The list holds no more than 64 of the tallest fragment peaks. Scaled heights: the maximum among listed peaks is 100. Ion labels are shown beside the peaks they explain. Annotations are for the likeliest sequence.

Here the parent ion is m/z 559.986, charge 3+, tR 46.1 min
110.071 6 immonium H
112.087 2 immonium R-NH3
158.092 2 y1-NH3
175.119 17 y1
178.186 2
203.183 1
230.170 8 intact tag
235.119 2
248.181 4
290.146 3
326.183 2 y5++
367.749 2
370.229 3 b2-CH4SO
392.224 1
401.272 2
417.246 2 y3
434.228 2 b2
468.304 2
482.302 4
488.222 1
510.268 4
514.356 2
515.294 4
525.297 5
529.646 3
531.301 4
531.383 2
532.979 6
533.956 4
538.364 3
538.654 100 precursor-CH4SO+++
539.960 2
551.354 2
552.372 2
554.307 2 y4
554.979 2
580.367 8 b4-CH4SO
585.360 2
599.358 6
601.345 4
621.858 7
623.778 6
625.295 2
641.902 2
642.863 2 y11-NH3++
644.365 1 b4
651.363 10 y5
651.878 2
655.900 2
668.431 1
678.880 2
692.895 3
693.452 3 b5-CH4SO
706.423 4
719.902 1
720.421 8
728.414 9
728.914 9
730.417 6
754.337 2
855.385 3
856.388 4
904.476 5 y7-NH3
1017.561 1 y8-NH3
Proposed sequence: [TMT6plex]-M[Oxidation]GPLINRPHLER, probability 0.99
Formula: C70[13C]4H125N22[15N]O19S
Monoisotopic mass: 1676.9347 Da
Matched intensity: 53%
Backbone bonds with an ion: 6 of 11
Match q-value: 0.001
Order not fixed by the main ion series: M1-G2, P3-L4, I5-R7, L10-E11

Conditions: This one is from Homo sapiens. The peptides come from proteins digested with trypsin. Instrument used: Q Exactive. Fragmentation used: HCD.